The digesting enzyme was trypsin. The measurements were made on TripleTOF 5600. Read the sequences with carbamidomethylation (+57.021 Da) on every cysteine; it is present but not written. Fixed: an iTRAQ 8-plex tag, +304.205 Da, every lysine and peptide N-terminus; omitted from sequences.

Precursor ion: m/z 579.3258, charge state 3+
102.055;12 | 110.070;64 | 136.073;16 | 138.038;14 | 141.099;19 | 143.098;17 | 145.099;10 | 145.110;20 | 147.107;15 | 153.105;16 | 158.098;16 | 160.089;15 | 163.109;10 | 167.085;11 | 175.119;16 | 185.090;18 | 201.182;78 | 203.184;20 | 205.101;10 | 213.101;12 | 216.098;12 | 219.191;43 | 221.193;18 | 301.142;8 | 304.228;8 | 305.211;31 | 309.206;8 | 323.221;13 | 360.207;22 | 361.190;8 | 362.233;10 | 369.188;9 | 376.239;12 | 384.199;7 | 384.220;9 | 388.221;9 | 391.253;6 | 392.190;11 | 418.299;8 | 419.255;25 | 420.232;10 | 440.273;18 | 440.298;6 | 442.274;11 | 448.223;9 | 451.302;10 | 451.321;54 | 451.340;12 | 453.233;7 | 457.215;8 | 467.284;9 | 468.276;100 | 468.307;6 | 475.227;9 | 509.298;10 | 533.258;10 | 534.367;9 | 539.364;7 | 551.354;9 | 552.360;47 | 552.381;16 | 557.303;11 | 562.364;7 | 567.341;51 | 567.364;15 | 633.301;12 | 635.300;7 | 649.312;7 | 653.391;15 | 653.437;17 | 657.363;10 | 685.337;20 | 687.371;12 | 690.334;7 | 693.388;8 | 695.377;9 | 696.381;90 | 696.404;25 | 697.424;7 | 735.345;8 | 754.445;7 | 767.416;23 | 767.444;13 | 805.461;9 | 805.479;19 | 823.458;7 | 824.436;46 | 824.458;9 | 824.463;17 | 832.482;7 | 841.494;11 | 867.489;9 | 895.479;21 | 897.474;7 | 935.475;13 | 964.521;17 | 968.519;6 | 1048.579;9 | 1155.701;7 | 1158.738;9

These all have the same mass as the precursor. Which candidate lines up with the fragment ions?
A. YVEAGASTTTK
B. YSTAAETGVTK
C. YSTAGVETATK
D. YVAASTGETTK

The answer is A, YVEAGASTTTK. Matches (b and y ions) = 9 for A, 3 for B, 3 for C and 4 for D.

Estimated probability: 99%
Fragment annotation:
451.32: y1
552.36: y2
754.45: y4
841.49: y5
468.28: b1
567.34: b2
696.38: b3
767.42: b4
824.44: b5
895.48: b6
824.46: y5-NH3
964.52: b7-H2O
440.27: a1
216.10: GAS internal
102.06: imm E
136.07: imm Y
305.21: cleaved tag